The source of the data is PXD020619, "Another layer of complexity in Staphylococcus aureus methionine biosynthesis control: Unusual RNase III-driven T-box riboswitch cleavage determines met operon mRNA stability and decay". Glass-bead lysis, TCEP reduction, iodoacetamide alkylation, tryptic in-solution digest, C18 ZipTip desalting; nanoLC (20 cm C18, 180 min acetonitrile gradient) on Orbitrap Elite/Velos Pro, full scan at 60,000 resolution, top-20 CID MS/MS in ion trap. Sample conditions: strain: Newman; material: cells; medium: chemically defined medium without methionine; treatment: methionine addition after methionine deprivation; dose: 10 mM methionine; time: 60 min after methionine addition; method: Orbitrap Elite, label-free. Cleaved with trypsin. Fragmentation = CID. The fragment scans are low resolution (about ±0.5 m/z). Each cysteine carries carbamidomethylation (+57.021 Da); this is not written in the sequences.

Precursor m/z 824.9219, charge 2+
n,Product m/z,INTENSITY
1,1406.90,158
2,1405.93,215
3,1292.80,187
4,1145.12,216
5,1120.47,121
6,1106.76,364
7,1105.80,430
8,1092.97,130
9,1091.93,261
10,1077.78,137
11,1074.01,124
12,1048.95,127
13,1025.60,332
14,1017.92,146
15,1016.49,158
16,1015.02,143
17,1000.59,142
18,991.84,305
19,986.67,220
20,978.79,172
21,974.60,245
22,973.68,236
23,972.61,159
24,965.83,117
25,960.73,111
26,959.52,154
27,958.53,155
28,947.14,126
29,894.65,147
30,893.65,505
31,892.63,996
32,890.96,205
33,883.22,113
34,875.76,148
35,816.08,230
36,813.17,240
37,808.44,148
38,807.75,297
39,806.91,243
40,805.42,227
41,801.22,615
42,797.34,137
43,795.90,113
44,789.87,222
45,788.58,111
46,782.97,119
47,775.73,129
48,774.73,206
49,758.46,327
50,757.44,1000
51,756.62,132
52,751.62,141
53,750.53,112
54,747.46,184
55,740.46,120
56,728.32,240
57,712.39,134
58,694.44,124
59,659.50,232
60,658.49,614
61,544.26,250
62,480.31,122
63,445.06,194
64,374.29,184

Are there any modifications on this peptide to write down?
Yes. Modification(s): cyclisation to pyroglutamate on the N-terminus.

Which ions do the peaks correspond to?
805.42 is y7, 892.63 is y8 +S, 991.84 is y9 +V, 1105.80 is y10 +N, 374.29 is b3 +[Gln->pyro-Glu]-QFD, 544.26 is b5 +AV, 757.44 is b7 +NV, 1292.80 is b12, 1405.93 is b13 +L, 788.58 is y7-NH3, 740.46 is b7-NH3, 658.49 is y6 or b6, 973.68 is y9-H2O or b9-H2O, 974.60 is b9-NH3 or y9-NH3, 816.08 is p-H2O²⁺, 758.46 is b7+i, 893.65 is y8+i, 1106.76 is y10+i, 1406.90 is b13+i

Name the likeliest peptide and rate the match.
[Gln->pyro-Glu]-QFDAVNVSFPGFLPK
Certainty: 99%